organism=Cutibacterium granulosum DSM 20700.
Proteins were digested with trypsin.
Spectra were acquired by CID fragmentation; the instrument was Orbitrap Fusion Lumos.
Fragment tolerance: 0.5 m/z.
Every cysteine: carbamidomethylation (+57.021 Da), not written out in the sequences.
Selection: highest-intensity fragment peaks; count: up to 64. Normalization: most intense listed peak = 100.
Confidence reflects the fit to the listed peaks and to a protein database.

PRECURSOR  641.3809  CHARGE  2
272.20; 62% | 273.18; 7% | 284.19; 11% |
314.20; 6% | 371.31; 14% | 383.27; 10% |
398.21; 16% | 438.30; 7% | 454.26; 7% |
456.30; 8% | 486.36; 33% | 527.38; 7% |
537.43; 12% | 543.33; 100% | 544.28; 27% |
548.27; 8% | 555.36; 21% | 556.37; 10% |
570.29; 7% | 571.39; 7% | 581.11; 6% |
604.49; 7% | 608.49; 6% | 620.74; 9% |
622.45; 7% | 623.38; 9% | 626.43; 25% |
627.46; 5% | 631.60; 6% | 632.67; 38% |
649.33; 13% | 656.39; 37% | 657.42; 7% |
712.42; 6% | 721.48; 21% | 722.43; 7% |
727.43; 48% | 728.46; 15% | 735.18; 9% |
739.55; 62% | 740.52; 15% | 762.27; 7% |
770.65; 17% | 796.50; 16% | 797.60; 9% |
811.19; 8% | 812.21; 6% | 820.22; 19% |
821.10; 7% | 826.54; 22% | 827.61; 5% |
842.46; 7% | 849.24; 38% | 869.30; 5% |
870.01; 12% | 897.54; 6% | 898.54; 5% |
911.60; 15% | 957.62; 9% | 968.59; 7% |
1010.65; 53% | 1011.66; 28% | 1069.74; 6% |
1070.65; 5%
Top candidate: VLTAAVALGDVPR (0.99)
Elemental formula: C57H100N16O17; Calculated mass: 1280.7452 Da; Mass error: +1.6 ppm; Explained intensity: 72%; Backbone bonds with an ion: 10 of 12; Precursor neutral mass: 1280.747 Da; Order taken from the database: V1-L2, P12-R13
Fragment ions: 272.20 [y2+]; 314.20 [b3+]; 371.31 [y3+]; 438.30 [b5-H2O+]; 456.30 [b5+]; 486.36 [y4+]; 527.38 [a6+]; 537.43 [b6-H2O+]; 543.33 [y5+]; 544.28 [y5+ M+1]; 555.36 [b6+]; 556.37 [b6+ M+1]; 608.49 [b7-H2O+]; 626.43 [b7+]; 627.46 [b7+ M+1]; 632.67 [parent-H2O++]; 656.39 [y6+]; 657.42 [y6+ M+1]; 721.48 [b8-H2O+]; 722.43 [b8-H2O+ M+1]; 727.43 [y7+]; 728.46 [y7+ M+1]; 739.55 [b8+]; 740.52 [b8+ M+1]; 796.50 [b9+]; 797.60 [b9+ M+1]; 826.54 [y8+]; 827.61 [y8+ M+1]; 897.54 [y9+]; 911.60 [b10+]; 968.59 [y10+]; 1010.65 [b11+]; 1011.66 [b11+ M+1]; 1069.74 [y11+]